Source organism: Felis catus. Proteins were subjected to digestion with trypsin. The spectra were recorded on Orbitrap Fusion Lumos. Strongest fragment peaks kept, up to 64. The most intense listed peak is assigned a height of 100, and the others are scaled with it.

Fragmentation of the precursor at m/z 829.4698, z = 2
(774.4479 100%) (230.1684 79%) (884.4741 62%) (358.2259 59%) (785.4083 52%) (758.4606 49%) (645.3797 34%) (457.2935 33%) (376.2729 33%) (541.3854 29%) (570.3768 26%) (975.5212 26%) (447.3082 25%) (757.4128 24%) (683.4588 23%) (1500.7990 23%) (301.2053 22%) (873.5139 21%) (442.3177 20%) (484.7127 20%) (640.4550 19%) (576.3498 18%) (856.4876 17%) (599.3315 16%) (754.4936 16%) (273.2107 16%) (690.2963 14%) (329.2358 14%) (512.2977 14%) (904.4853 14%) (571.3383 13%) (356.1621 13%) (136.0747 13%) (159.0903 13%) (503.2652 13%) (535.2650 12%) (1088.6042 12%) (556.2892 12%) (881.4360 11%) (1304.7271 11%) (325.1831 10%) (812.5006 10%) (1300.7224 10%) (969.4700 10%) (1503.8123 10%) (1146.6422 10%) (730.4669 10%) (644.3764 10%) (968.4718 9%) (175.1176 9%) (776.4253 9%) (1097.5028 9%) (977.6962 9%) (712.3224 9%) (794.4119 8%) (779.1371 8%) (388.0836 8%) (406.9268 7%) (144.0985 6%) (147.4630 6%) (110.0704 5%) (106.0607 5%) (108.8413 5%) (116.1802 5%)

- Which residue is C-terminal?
  K, lysine.

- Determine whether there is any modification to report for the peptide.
  Yes, the peptide has a TMT 6/10/11-plex tag on the N-terminus and a TMT 6/10/11-plex tag on K12.

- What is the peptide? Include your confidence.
  #1 [+229.1629]-AGPGSWVPTEAK[+229.1629] - 0.99

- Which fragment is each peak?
  376.2729 y1, 447.3082 y2, 576.3498 y3, 774.4479 y5, 873.5139 y6, 1146.6422 y8, 301.2053 b1, 358.2259 b2, 512.2977 b4, 599.3315 b5, 785.4083 b6, 884.4741 b7, 757.4128 y5-NH3, 856.4876 y6-NH3, 273.2107 a1, 571.3383 a5, 159.0903 imm(W), 230.1684 tag ion
Probably mixed in: [+229.1629]-QVLLAQAEAEK[+229.1629] (2+), giving 457.2935 b2, 570.3768 b3, 683.4588 b4, 754.4936 b5, 776.4253 y5, 904.4853 y6, 975.5212 y7, 1088.6042 y8